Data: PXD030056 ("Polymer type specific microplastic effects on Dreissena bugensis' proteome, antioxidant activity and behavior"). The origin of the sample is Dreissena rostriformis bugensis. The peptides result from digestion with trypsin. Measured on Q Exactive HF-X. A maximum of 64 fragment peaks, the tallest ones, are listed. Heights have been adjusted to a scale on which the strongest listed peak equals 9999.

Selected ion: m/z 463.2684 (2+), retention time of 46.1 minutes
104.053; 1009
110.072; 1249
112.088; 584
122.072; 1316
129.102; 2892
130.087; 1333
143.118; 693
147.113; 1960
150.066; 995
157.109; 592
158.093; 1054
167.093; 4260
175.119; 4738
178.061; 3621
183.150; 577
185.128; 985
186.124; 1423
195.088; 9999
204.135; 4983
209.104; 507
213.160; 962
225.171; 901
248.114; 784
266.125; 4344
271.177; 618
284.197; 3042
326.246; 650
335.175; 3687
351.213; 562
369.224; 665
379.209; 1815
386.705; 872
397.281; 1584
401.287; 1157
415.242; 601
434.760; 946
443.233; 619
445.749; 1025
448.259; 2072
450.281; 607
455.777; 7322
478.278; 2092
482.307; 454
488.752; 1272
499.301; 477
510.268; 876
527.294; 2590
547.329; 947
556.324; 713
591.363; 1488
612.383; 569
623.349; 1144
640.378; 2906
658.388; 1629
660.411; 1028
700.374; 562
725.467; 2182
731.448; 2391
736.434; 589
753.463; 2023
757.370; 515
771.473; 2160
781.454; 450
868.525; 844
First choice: GHAIVLMGK
Match probability: 99%
Modified residues: none | Formula: C41H72N12O10S | Calculated monoisotopic mass: 924.5215 Da | Backbone bonds with an ion: 8 of 8 | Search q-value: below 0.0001 | Neutral mass: 924.522 Da | Order not shown by the fragments: none
Interpreted peaks:
104.053; 1009 "imm. M"
110.072; 1249 "imm. H"
112.088; 584 "unassigned"
122.072; 1316 "unassigned"
129.102; 2892 "y_1-H2O"
130.087; 1333 "y_1-NH3"
143.118; 693 "unassigned"
147.113; 1960 "y_1"
150.066; 995 "unassigned"
157.109; 592 "unassigned"
158.093; 1054 "unassigned"
167.093; 4260 "a_2"
175.119; 4738 "unassigned"
178.061; 3621 "unassigned"
183.150; 577 "unassigned"
185.128; 985 "internal-AI"
186.124; 1423 "y_2-H2O"
195.088; 9999 "b_2"
204.135; 4983 "y_2"
209.104; 507 "internal-HA"
213.160; 962 "internal-IV"
225.171; 901 "unassigned"
248.114; 784 "b_3-H2O"
266.125; 4344 "b_3"
271.177; 618 "unassigned"
284.197; 3042 "internal-AIV"
326.246; 650 "internal-IVL"
335.175; 3687 "y_3"
351.213; 562 "a_4"
369.224; 665 "unassigned"
379.209; 1815 "b_4"
386.705; 872 "unassigned"
397.281; 1584 "internal-AIVL"
401.287; 1157 "unassigned"
415.242; 601 "unassigned"
434.760; 946 "y_8 2+"
443.233; 619 "unassigned"
445.749; 1025 "unassigned"
448.259; 2072 "y_4"
450.281; 607 "a_5"
455.777; 7322 "unassigned"
478.278; 2092 "b_5"
482.307; 454 "unassigned"
488.752; 1272 "unassigned"
499.301; 477 "unassigned"
510.268; 876 "unassigned"
527.294; 2590 "unassigned"
547.329; 947 "y_5"
556.324; 713 "unassigned"
591.363; 1488 "b_6"
612.383; 569 "unassigned"
623.349; 1144 "unassigned"
640.378; 2906 "unassigned"
658.388; 1629 "unassigned"
660.411; 1028 "y_6"
700.374; 562 "unassigned"
725.467; 2182 "unassigned"
731.448; 2391 "y_7"
736.434; 589 "unassigned"
753.463; 2023 "unassigned"
757.370; 515 "unassigned"
771.473; 2160 "unassigned"
781.454; 450 "unassigned"
868.525; 844 "unassigned"